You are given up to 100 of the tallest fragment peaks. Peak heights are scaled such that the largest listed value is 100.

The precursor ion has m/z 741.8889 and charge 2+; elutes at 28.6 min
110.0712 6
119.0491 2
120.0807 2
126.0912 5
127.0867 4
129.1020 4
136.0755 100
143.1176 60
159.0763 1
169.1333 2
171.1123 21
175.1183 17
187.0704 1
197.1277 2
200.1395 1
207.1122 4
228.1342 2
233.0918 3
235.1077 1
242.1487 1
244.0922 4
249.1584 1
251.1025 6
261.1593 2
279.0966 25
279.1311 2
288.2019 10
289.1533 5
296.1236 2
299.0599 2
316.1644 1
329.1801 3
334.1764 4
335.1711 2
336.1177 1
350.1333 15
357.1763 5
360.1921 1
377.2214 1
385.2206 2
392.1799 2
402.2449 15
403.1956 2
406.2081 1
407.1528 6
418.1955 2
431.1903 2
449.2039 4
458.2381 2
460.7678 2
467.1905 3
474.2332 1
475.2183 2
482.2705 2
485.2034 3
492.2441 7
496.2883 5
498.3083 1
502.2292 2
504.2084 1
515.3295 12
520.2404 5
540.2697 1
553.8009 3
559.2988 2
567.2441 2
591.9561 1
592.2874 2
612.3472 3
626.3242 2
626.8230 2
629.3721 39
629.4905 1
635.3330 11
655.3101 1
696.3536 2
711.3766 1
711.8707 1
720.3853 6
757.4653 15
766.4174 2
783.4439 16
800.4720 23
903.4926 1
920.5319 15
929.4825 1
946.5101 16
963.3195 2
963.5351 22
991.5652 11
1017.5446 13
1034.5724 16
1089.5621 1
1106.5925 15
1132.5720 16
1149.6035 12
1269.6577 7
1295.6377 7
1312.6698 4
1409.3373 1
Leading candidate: GIYDAYK[Carbamyl]NLNLR
Confidence: 0.90
Modified residues: carbamylation on K7
Formula: C66H103N19O20
Precursor error: +0.4 ppm
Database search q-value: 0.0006
Protein: Fumarate hydratase class I (fumB, Q9FBN4)
Species: Streptomyces coelicolor
Measured neutral mass: 1481.763 Da
Matched peaks: immonium Y (136.0755), a2 (143.1176), int(DA-CO) (159.0763), b2 (171.1123), y1 (175.1183), int(DA) (187.0704), int(NL-CO) (200.1395), int(AY-CO) (207.1122), int(NL) (228.1342), int(AY) (235.1077), int(YD-CO) (251.1025), int(YD) (279.0966), y2 (288.2019), b3-H2O (316.1644), b3 (334.1764), int(YK[Carbamyl]) (335.1711), int(YDA) (350.1333), y3-NH3 (385.2206), int(IYD) (392.1799), y3 (402.2449), int(AYK[Carbamyl]) (406.2081), b4-H2O (431.1903), b4 (449.2039), y7++ (482.2705), a5 (492.2441), y4-NH3 (498.3083), b5-H2O (502.2292), y4 (515.3295), b5 (520.2404), y5-NH3 (612.3472), y5 (629.3721), y6-NH3 (783.4439), y6 (800.4720), y7-NH3 (946.5101), y7 (963.5351), y8-NH3 (1017.5446), y8 (1034.5724), y9-NH3 (1132.5720), y9 (1149.6035), y10-NH3 (1295.6377), y10 (1312.6698)

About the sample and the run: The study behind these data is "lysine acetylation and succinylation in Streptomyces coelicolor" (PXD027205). Species sampled: Streptomyces coelicolor. Experimental condition: strain: M145; material: mycelium cells; medium: TSB with 50 mM glucose; time: log phase, 2 days. Proteolytic enzyme: trypsin. The instrument in this experiment was Q Exactive HF-X; ions were fragmented by HCD.